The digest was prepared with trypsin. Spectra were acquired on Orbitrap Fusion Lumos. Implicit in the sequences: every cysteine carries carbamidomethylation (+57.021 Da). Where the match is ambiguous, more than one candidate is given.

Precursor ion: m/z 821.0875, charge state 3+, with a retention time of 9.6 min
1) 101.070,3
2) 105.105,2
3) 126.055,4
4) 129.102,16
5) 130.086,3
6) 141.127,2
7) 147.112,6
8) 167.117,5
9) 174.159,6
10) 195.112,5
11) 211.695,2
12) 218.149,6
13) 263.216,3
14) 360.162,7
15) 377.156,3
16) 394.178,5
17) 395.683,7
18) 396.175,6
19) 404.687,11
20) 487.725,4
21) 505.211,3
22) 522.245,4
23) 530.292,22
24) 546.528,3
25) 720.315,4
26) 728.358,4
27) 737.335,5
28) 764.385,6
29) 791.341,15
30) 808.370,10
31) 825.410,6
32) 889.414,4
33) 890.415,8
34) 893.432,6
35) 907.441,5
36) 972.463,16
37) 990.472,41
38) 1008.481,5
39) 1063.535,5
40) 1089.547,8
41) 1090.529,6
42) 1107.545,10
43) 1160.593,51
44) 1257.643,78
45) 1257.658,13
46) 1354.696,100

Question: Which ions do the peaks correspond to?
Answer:
147.11: y1
218.15: y2
530.29: y5
764.39: y7
893.43: y8
1063.54: y10
1160.59: y11
1257.64: y12
1354.70: y13
394.18: b3
522.25: b4
737.34: b6
808.37: b7
404.69: b7^2
907.44: b8
1008.48: b9
1107.55: b10
728.36: b14^2
129.10: y1-H2O
130.09: y1-NH3
377.16: b3-NH3
505.21: b4-NH3
360.16: b6-H2O^2
791.34: b7-NH3
395.68: b7-H2O^2
396.18: b7-NH3^2
889.41: b8-H2O
890.42: b8-NH3
990.47: b9-H2O
1089.55: b10-H2O
1090.53: b10-NH3
101.07: a1
167.12: PP-CO internal
195.11: PP internal

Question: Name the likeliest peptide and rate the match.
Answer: QQHQSQAVTVPPPGLESFPSQAK [99%]

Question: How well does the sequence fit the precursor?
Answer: The expected m/z is 821.0872, making the error +0.4 ppm.

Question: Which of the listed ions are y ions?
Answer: y1, y2, y5, y7, y8, y10, y11, y12 and y13.